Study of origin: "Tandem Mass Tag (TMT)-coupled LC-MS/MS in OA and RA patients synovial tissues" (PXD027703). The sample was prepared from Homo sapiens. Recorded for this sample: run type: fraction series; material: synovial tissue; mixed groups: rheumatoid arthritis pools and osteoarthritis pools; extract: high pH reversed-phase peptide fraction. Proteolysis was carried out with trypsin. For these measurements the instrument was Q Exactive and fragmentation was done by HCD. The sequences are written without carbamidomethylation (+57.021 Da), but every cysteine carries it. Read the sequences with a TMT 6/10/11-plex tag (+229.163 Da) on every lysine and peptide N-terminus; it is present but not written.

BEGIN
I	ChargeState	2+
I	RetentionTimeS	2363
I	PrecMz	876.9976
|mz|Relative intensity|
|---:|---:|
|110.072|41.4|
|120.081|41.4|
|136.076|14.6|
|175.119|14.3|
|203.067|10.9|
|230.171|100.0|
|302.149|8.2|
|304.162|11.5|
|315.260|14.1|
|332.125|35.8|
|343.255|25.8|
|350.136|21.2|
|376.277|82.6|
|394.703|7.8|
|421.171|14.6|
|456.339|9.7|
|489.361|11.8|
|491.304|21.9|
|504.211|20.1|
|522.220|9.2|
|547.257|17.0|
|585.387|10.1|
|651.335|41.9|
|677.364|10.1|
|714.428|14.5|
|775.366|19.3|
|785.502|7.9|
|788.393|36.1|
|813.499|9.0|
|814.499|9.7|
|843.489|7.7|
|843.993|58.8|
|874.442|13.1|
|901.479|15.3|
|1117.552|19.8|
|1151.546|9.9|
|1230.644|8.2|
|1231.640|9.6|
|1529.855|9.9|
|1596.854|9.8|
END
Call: DSDVEVYNIIK - secure
Modifications: only the fixed ones
Molecular formula: C73[13C]8H131N15[15N]2O25
Precursor error: +5.4 ppm
Cleavages seen: 6 of 10
Organism: Homo sapiens
Residues the ladder does not order: D1-D3, V4-E5, Y7-N8
Matched peaks: 376.277 y(1), 489.361 y(2), 547.257 b(3), 775.366 b(5), 874.442 b(6), 1151.546 b(8), 136.076 Imm-Y, 230.171 whole tag